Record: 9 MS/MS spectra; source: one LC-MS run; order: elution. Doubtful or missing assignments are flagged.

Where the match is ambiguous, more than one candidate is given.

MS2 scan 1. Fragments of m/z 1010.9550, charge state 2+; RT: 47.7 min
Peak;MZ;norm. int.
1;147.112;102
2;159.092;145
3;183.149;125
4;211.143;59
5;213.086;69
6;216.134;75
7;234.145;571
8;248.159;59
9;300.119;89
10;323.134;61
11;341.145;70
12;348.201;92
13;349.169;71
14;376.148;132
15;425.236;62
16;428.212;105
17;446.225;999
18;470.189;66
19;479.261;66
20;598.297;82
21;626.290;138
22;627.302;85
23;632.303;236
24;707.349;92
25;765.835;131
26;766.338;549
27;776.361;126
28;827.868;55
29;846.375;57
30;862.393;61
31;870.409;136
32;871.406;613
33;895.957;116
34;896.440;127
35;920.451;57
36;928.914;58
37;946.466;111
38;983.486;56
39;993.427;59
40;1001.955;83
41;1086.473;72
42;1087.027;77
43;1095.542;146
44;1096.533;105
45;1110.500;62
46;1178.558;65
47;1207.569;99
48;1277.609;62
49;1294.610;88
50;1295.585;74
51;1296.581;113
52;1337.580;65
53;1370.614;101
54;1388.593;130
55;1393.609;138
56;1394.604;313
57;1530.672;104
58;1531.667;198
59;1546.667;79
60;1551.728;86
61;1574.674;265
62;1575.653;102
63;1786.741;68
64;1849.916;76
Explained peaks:
147.112	y1 +K
234.145	y2 +S
349.169	y3 +D
446.225	y4 +P
632.303	y5 +W
1337.580	y10
1394.604	y11 +G
1531.667	y12 +H
766.338	y12^2
871.406	y14^2 +PI
928.914	y15^2 +D
376.148	b3 +YDP
626.290	b5 +IH
846.375	b7 +GY
1388.593	b11
1574.674	b12 +W
1786.741	b14 +PD
216.134	y2-H2O
428.212	y4-H2O
862.393	y14-H2O^2
598.297	a5
1546.667	a12
183.149	internal PI-CO
211.143	internal PI
213.086	internal DP
300.119	internal PDS
348.201	internal PIH
159.092	Imm-W
Possible sequences:
* YDPIHGYN[+0.9840]YTYWPDSK picked at isotope +1 - 0.85
Share of listed intensity explained: 64%

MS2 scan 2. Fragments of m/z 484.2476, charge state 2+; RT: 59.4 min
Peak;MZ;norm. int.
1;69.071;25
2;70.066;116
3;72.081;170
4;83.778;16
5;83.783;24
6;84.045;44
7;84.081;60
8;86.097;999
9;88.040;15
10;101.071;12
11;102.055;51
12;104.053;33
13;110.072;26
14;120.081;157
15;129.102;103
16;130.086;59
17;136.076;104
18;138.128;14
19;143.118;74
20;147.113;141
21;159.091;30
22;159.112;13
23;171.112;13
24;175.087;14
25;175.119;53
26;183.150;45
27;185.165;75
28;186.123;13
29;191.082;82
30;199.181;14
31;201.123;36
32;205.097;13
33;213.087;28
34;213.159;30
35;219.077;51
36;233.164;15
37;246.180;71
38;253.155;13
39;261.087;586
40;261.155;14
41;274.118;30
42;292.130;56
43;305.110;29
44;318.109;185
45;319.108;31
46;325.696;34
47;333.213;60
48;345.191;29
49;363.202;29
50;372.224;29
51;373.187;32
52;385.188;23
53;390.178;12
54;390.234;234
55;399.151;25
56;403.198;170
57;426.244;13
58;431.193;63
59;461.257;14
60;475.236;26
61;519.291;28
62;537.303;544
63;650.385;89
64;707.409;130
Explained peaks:
147.113	y1 +K
246.180	y2 +V
333.213	y3 +S
390.234	y4 +G
537.303	y5 +F
650.385	y6 +I
325.696	y6^2
707.409	y7 +G
261.087	b2 +YN[-17.0265]
318.109	b3 +G
431.193	b4 +I
129.102	y1-H2O
130.086	y1-NH3
372.224	y4-H2O
519.291	y5-H2O
403.198	a4
143.118	internal GI-CO
171.112	internal GI
205.097	internal FG
274.118	internal FGS-H2O
292.130	internal FGS
72.081	Imm-V
84.081	Imm-K-NH3
86.097	Imm-L/I
120.081	Imm-F
136.076	Imm-Y
Possible sequences:
* YN[-17.0265]GIFGSVK - 0.70

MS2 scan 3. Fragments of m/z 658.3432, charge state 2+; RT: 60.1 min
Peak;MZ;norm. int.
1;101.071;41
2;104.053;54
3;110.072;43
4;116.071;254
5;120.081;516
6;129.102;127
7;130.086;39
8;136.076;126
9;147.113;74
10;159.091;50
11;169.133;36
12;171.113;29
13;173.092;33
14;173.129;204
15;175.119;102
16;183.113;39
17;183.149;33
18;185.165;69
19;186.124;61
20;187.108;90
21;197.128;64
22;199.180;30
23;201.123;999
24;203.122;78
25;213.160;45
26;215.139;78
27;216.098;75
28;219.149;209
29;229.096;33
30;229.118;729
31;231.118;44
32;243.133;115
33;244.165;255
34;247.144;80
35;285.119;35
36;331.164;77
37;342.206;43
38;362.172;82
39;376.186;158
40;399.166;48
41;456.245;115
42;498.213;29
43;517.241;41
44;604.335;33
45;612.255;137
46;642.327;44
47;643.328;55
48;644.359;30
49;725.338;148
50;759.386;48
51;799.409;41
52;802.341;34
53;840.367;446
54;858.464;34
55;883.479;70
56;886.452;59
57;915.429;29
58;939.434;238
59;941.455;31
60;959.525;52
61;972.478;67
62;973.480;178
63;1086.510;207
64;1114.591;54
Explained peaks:
147.113	y1 +K
244.165	y2 +P
456.245	y4 +PD
642.327	y5 +W
972.478	y9
229.118	b2 +DL
342.206	b3 +I
129.102	y1-H2O
130.086	y1-NH3
201.123	a2
331.164	internal SSGV
399.166	internal WPD
159.091	Imm-W
643.328	y5+i
973.480	y9+i
Possible sequences:
* DLISSGVWPDPK picked at isotope +2 - 0.99
Share of listed intensity explained: 39%

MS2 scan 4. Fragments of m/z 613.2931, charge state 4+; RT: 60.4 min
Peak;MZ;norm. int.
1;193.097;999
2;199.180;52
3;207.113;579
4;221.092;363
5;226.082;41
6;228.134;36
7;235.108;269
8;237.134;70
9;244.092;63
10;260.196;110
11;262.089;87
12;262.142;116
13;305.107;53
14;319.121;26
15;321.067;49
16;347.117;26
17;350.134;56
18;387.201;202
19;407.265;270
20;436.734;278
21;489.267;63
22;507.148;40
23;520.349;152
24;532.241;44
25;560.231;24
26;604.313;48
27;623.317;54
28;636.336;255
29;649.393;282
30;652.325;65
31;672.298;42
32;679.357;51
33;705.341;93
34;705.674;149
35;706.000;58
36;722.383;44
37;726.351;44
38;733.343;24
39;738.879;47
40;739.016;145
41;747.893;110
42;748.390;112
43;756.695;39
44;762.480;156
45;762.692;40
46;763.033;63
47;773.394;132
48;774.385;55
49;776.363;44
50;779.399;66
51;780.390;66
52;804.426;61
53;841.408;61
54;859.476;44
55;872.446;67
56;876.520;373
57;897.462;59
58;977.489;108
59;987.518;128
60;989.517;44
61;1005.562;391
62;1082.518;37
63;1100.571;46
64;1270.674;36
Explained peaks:
262.142	y2 +DK
489.267	y4 +NI
636.336	y5 +F
773.394	y6 +H
387.201	y6^2
872.446	y7 +V
436.734	y7^2
1100.571	y9 +LD
1270.674	y11 +GL
679.357	y12^2 +S
747.893	y13^2 +H
804.426	y14^2 +L
897.462	y15^2 +W
977.489	y16^2 +C[+57.0215]
705.341	y17^3 +C[+57.0215]
739.016	y18^3 +T
762.692	y19^3 +A
235.108	b2 +YA
738.879	y13-H2O^2
207.113	a2
507.148	internal C[+57.0215]C[+57.0215]W
705.674	y17^3+i
748.390	y13^2+i
763.033	y19^3+i
Possible sequences:
* YATC[+57.0215]C[+57.0215]WLHSGLLDVHFNIDK picked at isotope +1 - 0.99
Share of listed intensity explained: 40%

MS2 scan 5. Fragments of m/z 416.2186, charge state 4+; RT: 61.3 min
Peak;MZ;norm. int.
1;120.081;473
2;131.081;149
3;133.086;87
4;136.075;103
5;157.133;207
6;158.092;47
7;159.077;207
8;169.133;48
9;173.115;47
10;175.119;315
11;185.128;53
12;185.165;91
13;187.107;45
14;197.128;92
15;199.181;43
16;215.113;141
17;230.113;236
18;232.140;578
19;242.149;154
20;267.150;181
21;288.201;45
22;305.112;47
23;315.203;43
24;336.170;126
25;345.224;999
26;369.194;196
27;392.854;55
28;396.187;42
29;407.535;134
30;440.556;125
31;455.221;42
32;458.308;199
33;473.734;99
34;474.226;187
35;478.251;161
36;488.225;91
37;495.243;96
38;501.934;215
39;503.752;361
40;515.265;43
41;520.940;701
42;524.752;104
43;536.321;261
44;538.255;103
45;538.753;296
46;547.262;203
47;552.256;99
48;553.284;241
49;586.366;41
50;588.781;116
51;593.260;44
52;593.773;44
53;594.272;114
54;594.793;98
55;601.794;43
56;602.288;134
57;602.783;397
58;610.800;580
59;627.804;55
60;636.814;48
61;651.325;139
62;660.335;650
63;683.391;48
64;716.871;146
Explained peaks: none made
Possible sequences: no reliable match

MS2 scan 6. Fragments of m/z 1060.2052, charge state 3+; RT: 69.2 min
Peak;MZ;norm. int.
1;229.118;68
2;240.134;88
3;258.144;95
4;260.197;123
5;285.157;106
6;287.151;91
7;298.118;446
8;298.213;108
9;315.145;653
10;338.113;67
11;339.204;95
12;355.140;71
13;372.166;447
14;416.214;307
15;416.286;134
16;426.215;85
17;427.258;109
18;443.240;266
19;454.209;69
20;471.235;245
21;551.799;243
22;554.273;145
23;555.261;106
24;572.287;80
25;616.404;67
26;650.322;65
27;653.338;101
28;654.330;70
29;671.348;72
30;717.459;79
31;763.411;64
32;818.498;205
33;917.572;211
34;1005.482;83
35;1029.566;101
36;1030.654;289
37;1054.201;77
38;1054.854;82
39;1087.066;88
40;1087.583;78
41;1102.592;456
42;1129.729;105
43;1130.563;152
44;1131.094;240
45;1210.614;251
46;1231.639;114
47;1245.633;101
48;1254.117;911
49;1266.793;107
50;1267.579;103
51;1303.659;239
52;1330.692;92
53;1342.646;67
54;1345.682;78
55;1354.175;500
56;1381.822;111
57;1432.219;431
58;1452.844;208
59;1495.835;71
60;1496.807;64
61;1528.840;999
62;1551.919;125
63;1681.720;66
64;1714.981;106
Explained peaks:
260.197	y2 +LK
416.286	y4 +GV
616.404	y6 +SL
717.459	y7 +T
818.498	y8 +T
917.572	y9 +V
1030.654	y10 +I
1129.729	y11 +V
1266.793	y12 +H
1381.822	y13 +D
1452.844	y14 +A
1551.919	y15 +V
1714.981	y16 +Y
1029.566	y19^2 +NTQ
1087.066	y20^2 +D
1210.614	y22^2 +C[+57.0215]S
1254.117	y23^2 +S
1303.659	y24^2 +V
1354.175	y25^2 +T
1432.219	y27^2 +GV
315.145	b2 +WQ
372.166	b3 +G
471.235	b4 +V
572.287	b5 +T
671.348	b6 +V
1245.633	y23-NH3^2
1345.682	y25-NH3^2
298.118	b2-NH3
355.140	b3-NH3
454.209	b4-NH3
554.273	b5-H2O
555.261	b5-NH3
653.338	b6-H2O
654.330	b6-NH3
287.151	a2
443.240	a4
1054.201	prec-NH3^3
240.134	internal GVT-H2O
258.144	internal GVT
285.157	internal QGV
Possible sequences:
* WQGVTVSC[+57.0215]SDNTQYVADHVIVTTSLGVLK picked at isotope +1 - 0.99
Share of listed intensity explained: 67%

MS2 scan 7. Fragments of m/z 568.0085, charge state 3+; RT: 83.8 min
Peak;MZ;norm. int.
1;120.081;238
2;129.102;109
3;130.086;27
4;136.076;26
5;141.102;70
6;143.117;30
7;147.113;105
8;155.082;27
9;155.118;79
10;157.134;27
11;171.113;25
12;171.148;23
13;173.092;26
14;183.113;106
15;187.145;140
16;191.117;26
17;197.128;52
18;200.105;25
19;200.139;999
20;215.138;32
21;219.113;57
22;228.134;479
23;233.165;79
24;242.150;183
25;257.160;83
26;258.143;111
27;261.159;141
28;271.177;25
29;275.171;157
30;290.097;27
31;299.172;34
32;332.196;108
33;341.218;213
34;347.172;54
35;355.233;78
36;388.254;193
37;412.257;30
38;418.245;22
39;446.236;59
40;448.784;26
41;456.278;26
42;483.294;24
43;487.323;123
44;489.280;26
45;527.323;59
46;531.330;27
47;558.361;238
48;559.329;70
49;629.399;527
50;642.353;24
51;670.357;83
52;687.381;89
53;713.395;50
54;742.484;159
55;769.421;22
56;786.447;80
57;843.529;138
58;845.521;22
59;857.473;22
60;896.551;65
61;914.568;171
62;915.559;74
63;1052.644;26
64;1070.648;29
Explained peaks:
147.113	y1 +K
275.171	y2 +Q
388.254	y3 +I
487.323	y4 +V
558.361	y5 +A
629.399	y6 +A
742.484	y7 +L
843.529	y8 +T
914.568	y9 +A
1070.648	y11 +GV
228.134	b2 +NI
341.218	b3 +L
559.329	b5 +FA
687.381	b7 +AG
786.447	b8 +V
129.102	y1-H2O
130.086	y1-NH3
257.160	y2-H2O
258.143	y2-NH3
896.551	y9-H2O
448.784	y9-H2O^2
1052.644	y11-H2O
527.323	y11-NH3^2
670.357	b7-NH3
769.421	b8-NH3
200.139	a2
531.330	a5
143.117	internal VA-CO
155.082	internal AT-H2O
171.113	internal VA
173.092	internal AT
187.145	internal TL-CO
191.117	internal FA-CO
197.128	internal TL-H2O
215.138	internal TL
219.113	internal FA
233.165	internal LF-CO
242.150	internal IQ
261.159	internal LF
299.172	internal AAGV
332.196	internal LFA
347.172	internal FAAG
355.233	internal LAAV
412.257	internal AVIQ
120.081	Imm-F
Possible sequences:
* NILFAAGVATLAAVIQK picked at isotope +2 - 0.99
Share of listed intensity explained: 88%

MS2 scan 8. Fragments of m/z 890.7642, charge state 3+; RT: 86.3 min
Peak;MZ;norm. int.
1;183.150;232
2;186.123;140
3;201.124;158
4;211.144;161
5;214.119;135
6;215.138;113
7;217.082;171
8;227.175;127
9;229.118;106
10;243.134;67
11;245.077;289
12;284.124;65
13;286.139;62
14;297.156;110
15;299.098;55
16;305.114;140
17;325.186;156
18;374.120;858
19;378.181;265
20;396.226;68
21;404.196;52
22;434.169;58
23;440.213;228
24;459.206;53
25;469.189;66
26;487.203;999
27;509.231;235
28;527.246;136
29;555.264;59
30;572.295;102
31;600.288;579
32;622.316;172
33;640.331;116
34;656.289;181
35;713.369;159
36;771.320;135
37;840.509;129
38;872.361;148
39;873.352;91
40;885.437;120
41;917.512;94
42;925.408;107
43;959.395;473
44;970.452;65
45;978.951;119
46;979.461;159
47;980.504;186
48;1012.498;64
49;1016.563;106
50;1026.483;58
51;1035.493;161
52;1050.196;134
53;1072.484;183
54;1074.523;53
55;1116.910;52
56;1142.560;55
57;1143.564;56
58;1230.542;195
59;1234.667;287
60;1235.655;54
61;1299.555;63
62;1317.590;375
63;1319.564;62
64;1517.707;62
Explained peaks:
378.181	y3 +C[+57.0215]AK
509.231	y4 +M
656.289	y5 +F
771.320	y6 +D
872.361	y7 +T
959.395	y8 +S
1072.484	y9 +L
1230.542	y11 +GT
1317.590	y12 +S
1517.707	y14 +SI
978.951	y18^2
1035.493	y19^2 +L
245.077	b2 +DE
374.120	b3 +E
487.203	b4 +L
600.288	b5 +I
713.369	b6 +L
201.124	y2-NH3
1299.555	y12-H2O
970.452	y18-NH3^2
1026.483	y19-H2O^2
469.189	b4-H2O
217.082	a2
459.206	a4
572.295	a5
183.150	internal LP-CO
211.144	internal LP
215.138	internal TL
227.175	internal LI
243.134	internal EL
325.186	internal PIN
440.213	internal PIND
527.246	internal PINDS
640.331	internal PINDSI
979.461	y18^2+i
Possible sequences:
* DEELILPINDSISGTLSTDFMC[+57.0215]AK picked at isotope +1 - 0.99
Share of listed intensity explained: 73%

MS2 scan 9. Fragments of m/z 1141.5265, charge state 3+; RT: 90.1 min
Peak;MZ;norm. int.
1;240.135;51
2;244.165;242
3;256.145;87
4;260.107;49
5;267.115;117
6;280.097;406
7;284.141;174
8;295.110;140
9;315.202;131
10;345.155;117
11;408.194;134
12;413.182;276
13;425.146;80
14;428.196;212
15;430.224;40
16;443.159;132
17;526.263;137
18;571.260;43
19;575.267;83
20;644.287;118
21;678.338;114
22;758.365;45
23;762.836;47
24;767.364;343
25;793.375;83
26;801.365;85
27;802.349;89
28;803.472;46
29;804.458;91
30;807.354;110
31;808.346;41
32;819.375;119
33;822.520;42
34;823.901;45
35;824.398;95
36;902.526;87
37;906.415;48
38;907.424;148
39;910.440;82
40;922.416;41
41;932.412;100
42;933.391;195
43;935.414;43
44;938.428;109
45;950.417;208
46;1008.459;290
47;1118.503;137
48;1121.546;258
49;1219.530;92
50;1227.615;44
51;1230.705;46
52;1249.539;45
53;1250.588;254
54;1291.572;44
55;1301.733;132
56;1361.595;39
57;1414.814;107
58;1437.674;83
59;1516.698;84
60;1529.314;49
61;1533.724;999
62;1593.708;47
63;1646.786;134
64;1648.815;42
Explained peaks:
244.165	y2 +PK
315.202	y3 +A
430.224	y4 +D
678.338	y6 +TF
793.375	y7 +D
907.424	y8 +N
1008.459	y9 +T
1121.546	y10 +I
1250.588	y11 +E
1533.724	y13 +PW
767.364	y13^2
1646.786	y14 +L
823.901	y14^2
571.260	b5
819.375	b7 +TF
950.417	b8 +M
1118.503	b10 +PA
1249.539	b11 +M
1516.698	y13-NH3
758.365	y13-H2O^2
801.365	b7-H2O
802.349	b7-NH3
932.412	b8-H2O
933.391	b8-NH3
1593.708	b14-H2O
922.416	a8
260.107	internal MQ
413.182	internal PWE
428.196	internal PAMQ
526.263	internal LPWE
575.267	internal PAMQF
824.398	y14^2+i
Possible sequences:
* WAQANTFMPAMQFSYLPWEITNDTFDAPK picked at isotope +2 - 0.90
* WAQANTFMPAMQ[+0.9840]FSYLPWEITNDTFDAPK picked at isotope +1 - 0.05
Share of listed intensity explained: 63%

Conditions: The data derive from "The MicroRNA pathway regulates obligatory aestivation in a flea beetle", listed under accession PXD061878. Species of origin: Psylliodes chrysocephalus. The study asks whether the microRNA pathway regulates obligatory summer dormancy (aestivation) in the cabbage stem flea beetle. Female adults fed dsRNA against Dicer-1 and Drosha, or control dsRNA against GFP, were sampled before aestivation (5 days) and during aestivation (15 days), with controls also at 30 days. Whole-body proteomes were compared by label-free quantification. Experimental condition: material: whole body, adult females (pool of 4). The protease here was trypsin. Peptides were fragmented with HCD and the spectra were recorded on Q Exactive.